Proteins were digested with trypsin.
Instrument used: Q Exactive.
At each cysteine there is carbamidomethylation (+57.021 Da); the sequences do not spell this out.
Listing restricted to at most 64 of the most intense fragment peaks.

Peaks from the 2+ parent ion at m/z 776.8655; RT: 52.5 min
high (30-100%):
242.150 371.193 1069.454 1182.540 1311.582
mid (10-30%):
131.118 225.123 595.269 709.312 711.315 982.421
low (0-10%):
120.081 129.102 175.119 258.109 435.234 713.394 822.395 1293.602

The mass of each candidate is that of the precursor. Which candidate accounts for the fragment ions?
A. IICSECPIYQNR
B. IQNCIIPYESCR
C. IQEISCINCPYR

C, IQEISCINCPYR.

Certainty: very high, 99%
Ion assignments:
175.119 → y1
225.123 → b2-NH3
242.150 → b2
258.109 → QE internal
371.193 → b3
435.234 → y3
595.269 → y4
709.312 → y5
711.315 → y11-H2O^2
822.395 → y6
982.421 → y7
1069.454 → y8
1182.540 → y9
1311.582 → y10